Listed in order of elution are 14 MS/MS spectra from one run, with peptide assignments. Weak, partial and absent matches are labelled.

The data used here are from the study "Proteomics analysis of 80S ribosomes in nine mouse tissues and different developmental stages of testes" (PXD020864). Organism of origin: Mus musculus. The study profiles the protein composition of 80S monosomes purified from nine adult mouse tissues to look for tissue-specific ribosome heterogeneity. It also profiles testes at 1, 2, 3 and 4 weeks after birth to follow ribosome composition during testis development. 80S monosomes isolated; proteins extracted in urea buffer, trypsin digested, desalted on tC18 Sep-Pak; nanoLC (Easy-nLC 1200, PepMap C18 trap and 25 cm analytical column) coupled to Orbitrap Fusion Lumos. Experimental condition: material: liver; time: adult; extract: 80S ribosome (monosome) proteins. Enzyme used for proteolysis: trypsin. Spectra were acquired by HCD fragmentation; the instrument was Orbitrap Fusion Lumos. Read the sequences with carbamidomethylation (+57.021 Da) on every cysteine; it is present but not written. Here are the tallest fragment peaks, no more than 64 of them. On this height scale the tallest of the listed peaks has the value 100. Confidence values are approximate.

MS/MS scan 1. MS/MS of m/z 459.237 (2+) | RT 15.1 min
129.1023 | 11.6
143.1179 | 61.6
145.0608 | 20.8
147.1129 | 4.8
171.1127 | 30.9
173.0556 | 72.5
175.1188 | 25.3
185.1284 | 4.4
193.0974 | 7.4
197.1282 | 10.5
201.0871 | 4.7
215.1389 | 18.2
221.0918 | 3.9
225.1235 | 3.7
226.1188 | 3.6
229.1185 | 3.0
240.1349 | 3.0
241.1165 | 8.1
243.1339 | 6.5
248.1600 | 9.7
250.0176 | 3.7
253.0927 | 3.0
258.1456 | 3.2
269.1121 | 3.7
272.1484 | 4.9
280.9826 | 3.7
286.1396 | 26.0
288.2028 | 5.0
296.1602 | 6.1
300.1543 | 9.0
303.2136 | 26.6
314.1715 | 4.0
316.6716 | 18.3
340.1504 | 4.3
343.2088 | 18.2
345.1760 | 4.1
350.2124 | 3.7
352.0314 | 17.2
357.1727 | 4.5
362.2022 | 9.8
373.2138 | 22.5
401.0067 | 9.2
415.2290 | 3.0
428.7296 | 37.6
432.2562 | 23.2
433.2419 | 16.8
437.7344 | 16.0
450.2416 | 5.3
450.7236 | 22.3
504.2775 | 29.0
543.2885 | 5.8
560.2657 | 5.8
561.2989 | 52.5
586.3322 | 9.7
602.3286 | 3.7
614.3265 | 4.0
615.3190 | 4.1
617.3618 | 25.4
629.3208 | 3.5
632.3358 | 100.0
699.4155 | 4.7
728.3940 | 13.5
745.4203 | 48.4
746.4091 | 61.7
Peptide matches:
1. [Carbamyl]-ELAEEKR [0.90]
Assigned peaks:
175.12 y1
303.21 y2
432.26 y3
561.30 y4
632.34 y5
316.67 y5^2+
745.42 y6
373.21 y6^2+
173.06 b1
286.14 b2
357.17 b3
415.23 y3-NH3
543.29 y4-H2O
272.15 y4-H2O^2+
614.33 y5-H2O
728.39 y6-NH3
145.06 a1
258.15 a2
450.72 precursor-NH3^2+
185.13 internal LA
201.09 internal AE
296.16 internal LAE-H2O
314.17 internal LAE

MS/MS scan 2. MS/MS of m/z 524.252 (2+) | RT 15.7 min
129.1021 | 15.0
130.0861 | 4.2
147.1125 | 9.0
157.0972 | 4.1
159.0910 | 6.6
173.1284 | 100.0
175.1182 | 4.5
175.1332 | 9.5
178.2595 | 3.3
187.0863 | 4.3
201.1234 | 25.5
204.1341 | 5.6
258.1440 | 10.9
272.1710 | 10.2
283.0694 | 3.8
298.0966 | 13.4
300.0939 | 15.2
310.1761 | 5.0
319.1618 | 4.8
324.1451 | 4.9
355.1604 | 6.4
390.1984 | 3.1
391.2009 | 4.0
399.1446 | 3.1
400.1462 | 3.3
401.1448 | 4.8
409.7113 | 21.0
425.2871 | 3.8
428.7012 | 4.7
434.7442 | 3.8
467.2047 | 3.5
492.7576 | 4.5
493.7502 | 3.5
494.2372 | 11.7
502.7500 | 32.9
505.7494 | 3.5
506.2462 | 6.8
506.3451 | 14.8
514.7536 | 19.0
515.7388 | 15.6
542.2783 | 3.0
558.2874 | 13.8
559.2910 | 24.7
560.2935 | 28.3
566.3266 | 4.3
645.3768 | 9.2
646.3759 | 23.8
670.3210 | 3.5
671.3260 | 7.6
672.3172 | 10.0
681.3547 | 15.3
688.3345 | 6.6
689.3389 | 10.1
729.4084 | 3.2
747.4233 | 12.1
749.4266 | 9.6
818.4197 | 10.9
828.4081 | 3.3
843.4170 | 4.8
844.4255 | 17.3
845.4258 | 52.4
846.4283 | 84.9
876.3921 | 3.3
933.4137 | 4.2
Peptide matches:
1. [Carbamyl]-WHDKQYK [0.40]
2. something unlisted [0.60]
Assigned peaks:
147.11 y1
310.18 y2
566.33 y4
681.35 y5
818.42 y6
409.71 y6^2+
129.10 y1-H2O
130.09 y1-NH3
515.74 precursor-NH3^2+
159.09 W immonium

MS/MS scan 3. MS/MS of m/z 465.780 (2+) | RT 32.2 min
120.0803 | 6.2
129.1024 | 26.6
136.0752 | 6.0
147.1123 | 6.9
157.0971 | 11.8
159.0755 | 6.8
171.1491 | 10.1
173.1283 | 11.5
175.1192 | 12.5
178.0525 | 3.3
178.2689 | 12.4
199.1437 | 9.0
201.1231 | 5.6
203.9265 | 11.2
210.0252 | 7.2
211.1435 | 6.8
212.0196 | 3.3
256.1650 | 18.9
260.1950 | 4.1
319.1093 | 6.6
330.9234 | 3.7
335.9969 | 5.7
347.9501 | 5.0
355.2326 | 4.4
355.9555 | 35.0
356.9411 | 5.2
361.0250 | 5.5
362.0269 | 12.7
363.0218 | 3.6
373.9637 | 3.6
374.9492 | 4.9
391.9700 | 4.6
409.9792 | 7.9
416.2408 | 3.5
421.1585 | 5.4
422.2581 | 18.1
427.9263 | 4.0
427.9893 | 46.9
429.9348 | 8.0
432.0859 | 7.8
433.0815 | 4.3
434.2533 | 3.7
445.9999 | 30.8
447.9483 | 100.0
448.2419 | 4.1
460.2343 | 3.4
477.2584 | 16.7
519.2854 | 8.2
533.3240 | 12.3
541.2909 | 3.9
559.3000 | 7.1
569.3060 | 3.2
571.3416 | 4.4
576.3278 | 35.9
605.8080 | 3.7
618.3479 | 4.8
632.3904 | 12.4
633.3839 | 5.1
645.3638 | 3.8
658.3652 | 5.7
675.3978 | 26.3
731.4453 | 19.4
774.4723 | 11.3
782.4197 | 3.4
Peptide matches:
1. GVVVVMK[Carbamyl]R [0.90]
Assigned peaks:
175.12 y1
477.26 y3
576.33 y4
675.40 y5
774.47 y6
157.10 b2
256.17 b3
355.23 b4
460.23 y3-NH3
559.30 y4-NH3
658.37 y5-NH3
129.10 a2

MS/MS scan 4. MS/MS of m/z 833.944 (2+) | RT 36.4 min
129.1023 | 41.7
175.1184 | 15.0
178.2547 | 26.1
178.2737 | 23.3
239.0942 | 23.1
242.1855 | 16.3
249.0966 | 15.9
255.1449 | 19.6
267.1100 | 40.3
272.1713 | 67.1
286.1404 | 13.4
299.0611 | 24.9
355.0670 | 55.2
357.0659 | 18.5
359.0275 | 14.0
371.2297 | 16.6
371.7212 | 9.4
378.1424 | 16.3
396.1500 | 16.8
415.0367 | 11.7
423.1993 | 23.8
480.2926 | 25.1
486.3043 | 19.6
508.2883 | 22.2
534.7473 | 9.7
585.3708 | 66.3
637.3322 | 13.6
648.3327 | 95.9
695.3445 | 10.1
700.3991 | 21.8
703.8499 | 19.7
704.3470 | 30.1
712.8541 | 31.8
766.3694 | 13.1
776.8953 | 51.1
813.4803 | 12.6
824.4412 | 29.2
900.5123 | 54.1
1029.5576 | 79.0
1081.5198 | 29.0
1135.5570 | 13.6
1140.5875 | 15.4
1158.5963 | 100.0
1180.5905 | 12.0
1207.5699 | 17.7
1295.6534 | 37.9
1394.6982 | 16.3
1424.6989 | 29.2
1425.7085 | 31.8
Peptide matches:
1. IKEHEESLDVTIPR isolated at M+1 [0.99]
Assigned peaks:
175.12 y1
272.17 y2
486.30 y4
585.37 y5
700.40 y6
813.48 y7
900.51 y8
1029.56 y9
1158.60 y10
1295.65 y11
648.33 y11^2+
1424.70 y12
712.85 y12^2+
776.90 y13^2+
242.19 b2
371.23 b3
508.29 b4
637.33 b5
766.37 b6
1081.52 b9
1180.59 b10
1394.70 b12
255.14 y2-NH3
1140.59 y10-H2O
703.85 y12-H2O^2+
704.35 y12-NH3^2+
480.29 a4
824.44 precursor-H2O^2+
249.10 internal EH-H2O
267.11 internal EH
378.14 internal EHE-H2O
396.15 internal EHE
1425.71 y12 isotope

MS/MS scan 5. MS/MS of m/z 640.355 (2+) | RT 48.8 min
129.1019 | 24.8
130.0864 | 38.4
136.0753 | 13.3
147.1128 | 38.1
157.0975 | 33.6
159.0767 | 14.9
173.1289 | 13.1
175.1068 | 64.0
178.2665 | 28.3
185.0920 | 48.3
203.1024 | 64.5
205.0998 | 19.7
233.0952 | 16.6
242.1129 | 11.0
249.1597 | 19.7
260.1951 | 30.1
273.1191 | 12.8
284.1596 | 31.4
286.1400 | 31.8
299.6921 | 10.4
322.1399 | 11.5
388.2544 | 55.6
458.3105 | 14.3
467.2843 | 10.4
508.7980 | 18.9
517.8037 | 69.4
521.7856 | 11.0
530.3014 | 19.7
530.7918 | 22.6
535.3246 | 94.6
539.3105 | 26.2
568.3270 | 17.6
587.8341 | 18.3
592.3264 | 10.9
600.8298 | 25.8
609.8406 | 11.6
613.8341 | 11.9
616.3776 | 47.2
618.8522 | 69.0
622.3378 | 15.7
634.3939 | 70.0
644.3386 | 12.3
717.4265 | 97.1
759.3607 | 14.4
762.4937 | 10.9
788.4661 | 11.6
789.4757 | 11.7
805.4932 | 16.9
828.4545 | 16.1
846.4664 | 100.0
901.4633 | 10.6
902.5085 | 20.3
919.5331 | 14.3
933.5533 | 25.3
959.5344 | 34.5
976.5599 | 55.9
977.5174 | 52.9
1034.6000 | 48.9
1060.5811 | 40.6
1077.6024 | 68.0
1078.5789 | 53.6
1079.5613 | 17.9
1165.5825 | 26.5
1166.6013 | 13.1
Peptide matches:
1. TTTGNK[Carbamyl]VFGALK [0.90]
Assigned peaks:
147.11 y1
260.20 y2
388.25 y4
535.32 y5
634.39 y6
805.49 y7
919.53 y8
976.56 y9
1077.60 y10
539.31 y10^2+
203.10 b2
129.10 y1-H2O
130.09 y1-NH3
788.47 y7-NH3
902.51 y8-NH3
959.53 y9-NH3
1060.58 y10-NH3
530.30 y10-H2O^2+
530.79 y10-NH3^2+
185.09 b2-H2O
286.14 b3-H2O
175.11 a2
159.08 internal TG
273.12 internal TGN
789.48 y7-NH3 isotope

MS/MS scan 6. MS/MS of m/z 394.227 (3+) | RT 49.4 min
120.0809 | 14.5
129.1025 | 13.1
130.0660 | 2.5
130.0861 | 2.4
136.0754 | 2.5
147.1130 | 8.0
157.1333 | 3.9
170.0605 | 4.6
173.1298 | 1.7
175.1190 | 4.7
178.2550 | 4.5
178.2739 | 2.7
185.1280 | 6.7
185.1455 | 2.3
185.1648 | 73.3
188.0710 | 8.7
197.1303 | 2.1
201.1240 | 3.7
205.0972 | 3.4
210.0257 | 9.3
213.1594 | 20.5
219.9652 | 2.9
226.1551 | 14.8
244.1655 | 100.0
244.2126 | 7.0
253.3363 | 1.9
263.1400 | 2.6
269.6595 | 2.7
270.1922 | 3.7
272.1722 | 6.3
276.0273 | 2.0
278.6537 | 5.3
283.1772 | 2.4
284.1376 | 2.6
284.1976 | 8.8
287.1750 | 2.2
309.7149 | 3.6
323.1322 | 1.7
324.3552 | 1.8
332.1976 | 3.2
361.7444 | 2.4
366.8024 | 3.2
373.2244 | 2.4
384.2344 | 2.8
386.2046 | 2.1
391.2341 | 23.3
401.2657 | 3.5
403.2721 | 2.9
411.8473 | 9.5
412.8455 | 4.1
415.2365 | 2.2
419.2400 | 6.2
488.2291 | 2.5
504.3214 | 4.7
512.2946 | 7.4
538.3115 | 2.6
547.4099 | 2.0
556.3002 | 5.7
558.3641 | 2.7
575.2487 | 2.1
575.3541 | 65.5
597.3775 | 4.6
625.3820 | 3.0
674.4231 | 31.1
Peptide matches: unidentified

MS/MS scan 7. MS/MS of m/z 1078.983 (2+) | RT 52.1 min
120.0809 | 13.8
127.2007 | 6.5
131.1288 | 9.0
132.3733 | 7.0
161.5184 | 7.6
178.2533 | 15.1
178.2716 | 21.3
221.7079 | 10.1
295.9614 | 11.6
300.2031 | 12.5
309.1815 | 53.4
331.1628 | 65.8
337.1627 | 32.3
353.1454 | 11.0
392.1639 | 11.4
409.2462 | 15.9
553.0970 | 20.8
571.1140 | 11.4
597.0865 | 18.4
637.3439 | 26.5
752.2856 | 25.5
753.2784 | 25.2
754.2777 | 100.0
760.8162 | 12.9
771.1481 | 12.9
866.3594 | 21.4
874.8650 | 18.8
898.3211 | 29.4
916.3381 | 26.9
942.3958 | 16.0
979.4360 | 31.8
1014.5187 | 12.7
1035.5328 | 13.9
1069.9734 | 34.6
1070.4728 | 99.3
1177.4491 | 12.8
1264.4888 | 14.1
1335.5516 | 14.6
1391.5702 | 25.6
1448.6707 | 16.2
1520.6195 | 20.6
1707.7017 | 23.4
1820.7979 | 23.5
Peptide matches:
1. QAHLCVLASNCDEPMYVK with a sodium ion in place of a proton (+21.982 Da); the site is not settled [0.90]
Assigned peaks:
409.25 y3
637.34 y5
1177.45 y9
1264.49 y10
1335.55 y11
1707.70 y14
1820.80 y15
979.44 y16^2+
337.16 b3
1391.57 b12
1520.62 b13
760.82 b13^2+
874.87 b15^2+
866.36 b15-NH3^2+
1069.97 precursor-H2O^2+
1070.47 precursor-NH3^2+
392.16 internal PMY

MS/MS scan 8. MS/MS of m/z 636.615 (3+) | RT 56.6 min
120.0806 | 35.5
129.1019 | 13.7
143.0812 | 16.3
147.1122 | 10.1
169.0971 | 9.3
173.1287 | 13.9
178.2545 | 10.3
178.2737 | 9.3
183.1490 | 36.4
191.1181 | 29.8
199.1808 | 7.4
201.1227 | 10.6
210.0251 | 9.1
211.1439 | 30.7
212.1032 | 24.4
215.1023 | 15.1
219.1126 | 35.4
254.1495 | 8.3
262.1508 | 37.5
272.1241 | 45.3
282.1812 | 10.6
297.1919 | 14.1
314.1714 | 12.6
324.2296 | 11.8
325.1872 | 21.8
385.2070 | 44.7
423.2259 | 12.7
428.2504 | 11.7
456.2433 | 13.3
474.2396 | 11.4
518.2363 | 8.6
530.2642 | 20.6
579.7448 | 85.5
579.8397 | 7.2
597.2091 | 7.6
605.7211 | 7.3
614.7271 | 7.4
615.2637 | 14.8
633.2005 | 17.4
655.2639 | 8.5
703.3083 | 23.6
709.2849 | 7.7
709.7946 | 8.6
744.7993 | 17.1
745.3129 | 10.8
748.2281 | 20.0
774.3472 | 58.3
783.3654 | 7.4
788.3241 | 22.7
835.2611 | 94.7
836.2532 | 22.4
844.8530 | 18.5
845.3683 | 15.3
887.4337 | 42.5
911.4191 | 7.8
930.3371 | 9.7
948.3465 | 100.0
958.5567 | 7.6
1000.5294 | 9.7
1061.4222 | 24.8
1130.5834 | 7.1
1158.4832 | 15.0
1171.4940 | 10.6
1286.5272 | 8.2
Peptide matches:
1. FALSAMDMEQKDYDSR isolated at M+1 [0.99]
Assigned peaks:
262.15 y2
655.26 y5
783.37 y6
911.42 y7
1171.49 y9
1286.53 y10
709.28 y11^2+
744.80 y12^2+
788.32 y13^2+
844.85 y14^2+
219.11 b2
191.12 a2
120.08 F immonium

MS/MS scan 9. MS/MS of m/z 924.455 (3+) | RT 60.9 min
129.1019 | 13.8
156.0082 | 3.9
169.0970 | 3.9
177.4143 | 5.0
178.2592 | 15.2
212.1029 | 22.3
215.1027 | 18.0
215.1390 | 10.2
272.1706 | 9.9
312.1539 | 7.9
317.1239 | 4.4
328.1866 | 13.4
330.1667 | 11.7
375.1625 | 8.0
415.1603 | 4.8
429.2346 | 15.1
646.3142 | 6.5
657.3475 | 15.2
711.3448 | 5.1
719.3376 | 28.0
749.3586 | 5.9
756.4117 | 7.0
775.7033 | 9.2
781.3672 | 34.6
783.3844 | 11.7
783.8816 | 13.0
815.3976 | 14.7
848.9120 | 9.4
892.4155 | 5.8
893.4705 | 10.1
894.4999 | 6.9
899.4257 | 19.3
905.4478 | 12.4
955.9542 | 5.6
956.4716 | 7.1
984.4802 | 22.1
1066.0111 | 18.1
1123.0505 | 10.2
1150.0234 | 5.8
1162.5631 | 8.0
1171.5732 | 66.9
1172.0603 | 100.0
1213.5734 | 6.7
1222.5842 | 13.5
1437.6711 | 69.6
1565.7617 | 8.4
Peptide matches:
1. VDLTPNYGLTMKPGTCEHVQAWPR isolated at M+1 [0.90]
2. VDLTPN[Deamidated]YGLTMKPGTCEHVQAWPR [0.10]
Assigned peaks for the first candidate:
272.17 y2
657.35 y5
756.41 y6
893.47 y7
1437.67 y12
719.34 y12^2+
1565.76 y13
783.38 y13^2+
848.91 y14^2+
899.43 y15^2+
984.48 y17^2+
1066.01 y18^2+
1123.05 y19^2+
1171.57 y20^2+
215.10 b2
328.19 b3
429.23 b4
1162.56 y20-H2O^2+
1213.57 y21-NH3^2+
956.47 b9-NH3
212.10 internal PN
215.14 internal LT
312.15 internal DLT-H2O
330.17 internal DLT
646.31 internal PNYGLT
783.88 y13^2+ isotope

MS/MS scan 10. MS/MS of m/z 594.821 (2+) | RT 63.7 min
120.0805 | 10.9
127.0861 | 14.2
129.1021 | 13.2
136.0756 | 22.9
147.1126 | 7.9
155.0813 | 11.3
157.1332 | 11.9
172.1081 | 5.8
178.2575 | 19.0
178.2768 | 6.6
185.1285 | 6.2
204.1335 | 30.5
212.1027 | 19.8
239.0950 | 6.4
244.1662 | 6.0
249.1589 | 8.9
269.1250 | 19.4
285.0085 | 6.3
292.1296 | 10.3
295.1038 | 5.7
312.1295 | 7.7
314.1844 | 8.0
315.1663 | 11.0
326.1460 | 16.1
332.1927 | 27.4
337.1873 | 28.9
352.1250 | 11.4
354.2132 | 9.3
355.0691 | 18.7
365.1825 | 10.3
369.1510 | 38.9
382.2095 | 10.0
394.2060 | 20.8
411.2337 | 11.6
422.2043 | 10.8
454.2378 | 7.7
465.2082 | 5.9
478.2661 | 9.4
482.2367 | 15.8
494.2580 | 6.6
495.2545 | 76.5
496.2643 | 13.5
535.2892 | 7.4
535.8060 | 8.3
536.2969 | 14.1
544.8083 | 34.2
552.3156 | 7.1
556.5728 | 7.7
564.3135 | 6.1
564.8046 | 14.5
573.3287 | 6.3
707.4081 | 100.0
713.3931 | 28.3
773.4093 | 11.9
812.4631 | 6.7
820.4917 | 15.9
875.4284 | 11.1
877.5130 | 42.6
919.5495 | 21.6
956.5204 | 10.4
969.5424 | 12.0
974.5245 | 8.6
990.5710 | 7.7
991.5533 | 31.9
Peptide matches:
1. [Carbamyl]-GPNGLLVYQGK [0.85]
2. something unlisted [0.15]
Assigned peaks:
147.11 y1
204.13 y2
332.19 y3
495.25 y4
707.41 y6
820.49 y7
877.51 y8
991.55 y9
544.81 y10^2+
312.13 b3
369.15 b4
482.24 b5
129.10 y1-H2O
314.18 y3-H2O
315.17 y3-NH3
974.52 y9-NH3
536.30 y10-NH3^2+
295.10 b3-NH3
352.13 b4-NH3
465.21 b5-NH3
454.24 a5
212.10 internal PN
269.13 internal PNG
292.13 internal YQ
382.21 internal PNGL
136.08 Y immonium

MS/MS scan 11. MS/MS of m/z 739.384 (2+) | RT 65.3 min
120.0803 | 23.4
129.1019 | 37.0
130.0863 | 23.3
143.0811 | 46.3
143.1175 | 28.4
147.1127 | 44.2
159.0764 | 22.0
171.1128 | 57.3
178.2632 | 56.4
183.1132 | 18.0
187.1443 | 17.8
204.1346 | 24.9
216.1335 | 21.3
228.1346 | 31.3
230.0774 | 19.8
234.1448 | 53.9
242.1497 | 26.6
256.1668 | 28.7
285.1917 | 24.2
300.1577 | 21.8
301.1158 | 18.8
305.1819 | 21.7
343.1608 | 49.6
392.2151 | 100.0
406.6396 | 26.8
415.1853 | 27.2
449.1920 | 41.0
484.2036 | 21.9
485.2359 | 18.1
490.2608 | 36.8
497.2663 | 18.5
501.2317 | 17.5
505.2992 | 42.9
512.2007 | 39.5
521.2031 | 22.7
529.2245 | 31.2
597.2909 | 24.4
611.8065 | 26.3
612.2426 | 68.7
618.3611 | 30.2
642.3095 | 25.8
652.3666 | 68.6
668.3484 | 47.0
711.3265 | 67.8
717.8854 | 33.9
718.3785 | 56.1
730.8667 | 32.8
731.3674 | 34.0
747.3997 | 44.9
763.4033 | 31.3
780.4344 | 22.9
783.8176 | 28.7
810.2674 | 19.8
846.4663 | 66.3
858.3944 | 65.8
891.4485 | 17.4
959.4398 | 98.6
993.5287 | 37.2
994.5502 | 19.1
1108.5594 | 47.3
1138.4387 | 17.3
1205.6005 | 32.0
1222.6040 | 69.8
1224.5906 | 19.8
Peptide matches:
1. [Carbamyl]-VINDFVEKGTQGK [0.85]
2. something unlisted [0.15]
Assigned peaks:
147.11 y1
204.13 y2
490.26 y5
618.36 y6
747.40 y7
846.47 y8
993.53 y9
497.27 y9^2+
1108.56 y10
1222.60 y11
611.81 y11^2+
668.35 y12^2+
143.08 b1
256.17 b2
485.24 b4
731.37 b6
129.10 y1-H2O
130.09 y1-NH3
730.87 precursor-NH3^2+
343.16 internal IND
120.08 F immonium

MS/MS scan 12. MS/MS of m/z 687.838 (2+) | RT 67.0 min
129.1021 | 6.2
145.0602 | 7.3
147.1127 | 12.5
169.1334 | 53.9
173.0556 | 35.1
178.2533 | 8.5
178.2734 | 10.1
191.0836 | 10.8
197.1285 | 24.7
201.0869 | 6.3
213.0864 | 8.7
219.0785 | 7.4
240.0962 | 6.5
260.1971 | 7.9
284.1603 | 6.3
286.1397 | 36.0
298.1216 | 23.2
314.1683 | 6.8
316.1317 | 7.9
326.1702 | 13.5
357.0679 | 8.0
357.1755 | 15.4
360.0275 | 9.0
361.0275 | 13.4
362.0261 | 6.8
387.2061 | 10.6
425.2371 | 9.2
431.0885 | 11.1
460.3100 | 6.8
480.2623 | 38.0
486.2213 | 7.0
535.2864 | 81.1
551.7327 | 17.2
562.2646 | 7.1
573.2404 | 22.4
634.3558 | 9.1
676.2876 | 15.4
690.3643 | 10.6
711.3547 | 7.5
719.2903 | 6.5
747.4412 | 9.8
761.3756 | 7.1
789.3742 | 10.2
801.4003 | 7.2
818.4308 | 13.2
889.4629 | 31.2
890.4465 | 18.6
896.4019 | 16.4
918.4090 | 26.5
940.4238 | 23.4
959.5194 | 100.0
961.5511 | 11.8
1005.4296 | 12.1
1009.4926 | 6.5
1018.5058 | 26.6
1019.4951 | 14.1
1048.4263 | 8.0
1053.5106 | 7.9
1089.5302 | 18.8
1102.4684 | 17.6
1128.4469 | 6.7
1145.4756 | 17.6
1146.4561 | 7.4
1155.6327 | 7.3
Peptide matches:
1. [Carbamyl]-ELAEAQDDSILK [0.90]
Assigned peaks:
147.11 y1
260.20 y2
460.31 y4
690.36 y6
818.43 y7
889.46 y8
1018.51 y9
1089.53 y10
173.06 b1
286.14 b2
357.18 b3
486.22 b4
129.10 y1-H2O
801.40 y7-NH3
145.06 a1
314.17 internal LAE

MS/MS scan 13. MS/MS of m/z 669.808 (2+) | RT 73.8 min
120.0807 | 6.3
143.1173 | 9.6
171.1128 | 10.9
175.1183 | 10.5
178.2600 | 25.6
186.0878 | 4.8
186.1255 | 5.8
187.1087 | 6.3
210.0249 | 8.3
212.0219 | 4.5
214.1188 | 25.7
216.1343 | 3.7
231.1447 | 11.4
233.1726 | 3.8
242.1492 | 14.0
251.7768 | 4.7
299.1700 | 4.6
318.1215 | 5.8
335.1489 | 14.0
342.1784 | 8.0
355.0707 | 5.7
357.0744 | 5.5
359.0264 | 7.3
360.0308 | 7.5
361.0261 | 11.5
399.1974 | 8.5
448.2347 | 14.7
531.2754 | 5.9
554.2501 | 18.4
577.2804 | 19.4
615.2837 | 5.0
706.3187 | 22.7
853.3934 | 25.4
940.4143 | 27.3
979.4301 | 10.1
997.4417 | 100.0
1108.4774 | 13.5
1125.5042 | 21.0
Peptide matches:
1. [Carbamyl]-GLQGSFEELCR [0.90]
Assigned peaks:
175.12 y1
335.15 y2
448.23 y3
577.28 y4
706.32 y5
853.39 y6
940.41 y7
997.44 y8
1125.50 y9
214.12 b2
342.18 b3
399.20 b4
318.12 y2-NH3
979.43 y8-H2O
1108.48 y9-NH3
554.25 y9-H2O^2+
615.28 b6-H2O
186.13 a2
186.09 internal QG
242.15 internal LQ
299.17 internal LQG
120.08 F immonium

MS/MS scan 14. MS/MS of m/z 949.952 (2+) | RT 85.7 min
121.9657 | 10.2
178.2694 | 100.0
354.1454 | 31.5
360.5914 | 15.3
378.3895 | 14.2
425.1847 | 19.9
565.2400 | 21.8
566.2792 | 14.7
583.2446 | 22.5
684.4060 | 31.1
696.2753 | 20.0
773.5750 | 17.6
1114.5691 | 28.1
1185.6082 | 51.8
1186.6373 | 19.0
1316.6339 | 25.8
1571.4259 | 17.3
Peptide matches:
1. [Carbamyl]-YFAGTMAEETAPAVLER [0.35]
2. something unlisted [0.65]
Assigned peaks:
684.41 y6
1114.57 y10
1185.61 y11
1316.63 y12
354.15 b2
425.18 b3
583.24 b5
565.24 b5-H2O
696.28 b6-H2O